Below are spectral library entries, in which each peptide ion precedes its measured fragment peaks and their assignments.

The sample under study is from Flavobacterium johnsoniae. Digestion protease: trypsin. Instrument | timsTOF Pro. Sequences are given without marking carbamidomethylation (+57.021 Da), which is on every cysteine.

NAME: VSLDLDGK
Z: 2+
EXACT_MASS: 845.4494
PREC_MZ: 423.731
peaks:
747.391  100 y7+
548.270  73
319.158  51 y3+
512.240  48
316.149  43 int(SLD)
435.273  34
547.279  32 y5+
458.235  32
550.352  32
660.348  30 y6+
405.665  28
557.250  28
662.351  26
643.324  25 b6+
659.384  25
462.240  23
660.372  23
432.242  22 y4+
701.373  22
378.207  20
548.352  20
436.265  15
229.115  14
656.342  11
$$$$
Probability correct: 99%